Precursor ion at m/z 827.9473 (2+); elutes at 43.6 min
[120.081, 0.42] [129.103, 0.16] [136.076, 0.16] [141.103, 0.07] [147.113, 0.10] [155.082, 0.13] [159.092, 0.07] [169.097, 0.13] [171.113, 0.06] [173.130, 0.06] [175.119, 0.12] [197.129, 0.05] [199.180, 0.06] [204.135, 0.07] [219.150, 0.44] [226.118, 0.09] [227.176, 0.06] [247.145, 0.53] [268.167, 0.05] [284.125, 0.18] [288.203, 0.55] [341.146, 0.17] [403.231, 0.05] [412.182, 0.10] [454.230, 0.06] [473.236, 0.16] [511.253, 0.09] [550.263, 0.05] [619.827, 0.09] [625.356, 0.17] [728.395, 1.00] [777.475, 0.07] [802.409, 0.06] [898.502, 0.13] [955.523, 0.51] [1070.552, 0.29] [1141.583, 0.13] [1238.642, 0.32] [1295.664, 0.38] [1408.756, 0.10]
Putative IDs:
- VFLGPADGAVPVEDLR (secure)
Formula: C75H119N19O23 | Monoisotopic mass: 1653.8726 Da | Precursor error: +4.5 ppm | Bonds covered: 11 of 15 | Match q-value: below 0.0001 | Source protein: Juvenile hormone binding protein (Q94607) | Location: 510-525 | Residues whose order the peaks leave open: V1-F2, A9-V10, P11-E13
Ions assigned:
m/z 120.081: Imm-F
m/z 141.103: internal PA-CO
m/z 155.082: internal GP
m/z 169.097: internal PA
m/z 171.113: internal LG
m/z 175.119: y1
m/z 197.129: internal VP
m/z 219.150: a2
m/z 226.118: internal GPA
m/z 247.145: b2
m/z 268.167: internal LGP
m/z 284.125: internal PAD
m/z 288.203: y2
m/z 341.146: internal GPAD
m/z 403.231: y3
m/z 412.182: internal PADGA
m/z 511.253: internal PADGAV
m/z 619.827: y12^2+
m/z 728.395: y6
m/z 898.502: y8
m/z 955.523: y9
m/z 1070.552: y10
m/z 1141.583: y11
m/z 1238.642: y12
m/z 1295.664: y13
m/z 1408.756: y14

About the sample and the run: Digestion: trypsin. Tandem mass spectra were obtained on Q Exactive HF.